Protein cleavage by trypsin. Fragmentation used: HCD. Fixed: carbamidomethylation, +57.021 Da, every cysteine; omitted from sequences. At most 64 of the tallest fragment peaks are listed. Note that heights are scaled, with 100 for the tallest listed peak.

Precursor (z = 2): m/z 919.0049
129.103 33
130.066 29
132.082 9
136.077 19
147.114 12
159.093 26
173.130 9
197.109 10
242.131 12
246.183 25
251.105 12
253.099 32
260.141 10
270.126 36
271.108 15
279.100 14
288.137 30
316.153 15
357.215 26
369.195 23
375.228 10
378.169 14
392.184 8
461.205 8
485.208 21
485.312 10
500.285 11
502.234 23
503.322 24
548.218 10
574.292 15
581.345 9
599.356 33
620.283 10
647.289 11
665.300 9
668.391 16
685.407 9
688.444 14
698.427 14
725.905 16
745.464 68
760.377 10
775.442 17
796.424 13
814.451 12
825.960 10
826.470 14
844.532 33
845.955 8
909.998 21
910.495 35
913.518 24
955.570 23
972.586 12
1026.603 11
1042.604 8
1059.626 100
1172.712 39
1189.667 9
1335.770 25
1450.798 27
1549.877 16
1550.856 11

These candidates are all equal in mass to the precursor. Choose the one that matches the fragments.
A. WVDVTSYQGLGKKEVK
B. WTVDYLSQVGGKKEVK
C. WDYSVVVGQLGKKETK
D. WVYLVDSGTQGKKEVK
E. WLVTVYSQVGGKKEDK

B; WTVDYLSQVGGKKEVK. Tally of matched b and y ions: 8 for A, 22 for B, 3 for C, 8 for D and 5 for E.

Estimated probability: 99%
What each peak is: 147.11 y1; 246.18 y2; 375.23 y3; 503.32 y4; 688.44 y6; 745.46 y7; 844.53 y8; 972.59 y9; 1059.63 y10; 1172.71 y11; 1335.77 y12; 668.39 y12^2; 1450.80 y13; 725.91 y13^2; 1549.88 y14; 775.44 y14^2; 825.96 y15^2; 288.14 b2; 502.23 b4; 665.30 b5; 796.42 b14^2; 845.96 b15^2; 129.10 y1-18; 357.22 y3-18; 485.31 y4-18; 955.57 y9-17; 1042.60 y10-17; 270.13 b2-18; 369.20 b3-18; 647.29 b5-18; 760.38 b6-18; 260.14 a2; 910.00 parent-18^2; 910.50 parent-17^2; 251.11 int DY-28; 279.10 int DY; 316.15 int TVD; 378.17 int VDY; 392.18 int DYL; 136.08 imm. Y; 159.09 imm. W